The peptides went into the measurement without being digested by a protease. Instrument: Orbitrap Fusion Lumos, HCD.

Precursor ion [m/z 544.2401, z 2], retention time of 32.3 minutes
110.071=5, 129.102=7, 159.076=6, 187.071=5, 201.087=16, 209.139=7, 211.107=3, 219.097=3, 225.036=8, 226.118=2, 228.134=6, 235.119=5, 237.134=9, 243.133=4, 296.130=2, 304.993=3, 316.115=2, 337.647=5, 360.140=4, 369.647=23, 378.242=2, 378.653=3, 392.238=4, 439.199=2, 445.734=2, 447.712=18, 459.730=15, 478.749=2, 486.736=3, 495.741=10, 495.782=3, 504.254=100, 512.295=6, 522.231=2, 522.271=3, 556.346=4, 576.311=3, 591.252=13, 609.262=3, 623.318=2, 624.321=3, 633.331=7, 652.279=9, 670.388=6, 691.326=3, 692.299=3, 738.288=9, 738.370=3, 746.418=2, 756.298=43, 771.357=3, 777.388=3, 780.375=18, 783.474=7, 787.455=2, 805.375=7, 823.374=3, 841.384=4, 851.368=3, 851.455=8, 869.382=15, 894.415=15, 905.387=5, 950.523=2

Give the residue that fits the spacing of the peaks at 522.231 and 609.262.
A gap of 87.031 fits serine (S), residue mass 87.032.

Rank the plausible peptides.
1. HPTDASM[+15.9949]IEA (0.99)

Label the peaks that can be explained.
110.071 imm(H), 201.087 y2-H2O, 219.097 y2, 235.119 b2, 296.130 b6-H2O²⁺, 369.647 b7-H2O²⁺, 378.653 b7²⁺, 522.231 b5, 591.252 b6-H2O, 609.262 b6, 692.299 b7-CH4SO, 738.288 b7-H2O, 756.298 b7, 841.384 a8, 851.368 b8-H2O, 869.382 b8

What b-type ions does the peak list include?
b2, b5, b6, b7 and b8.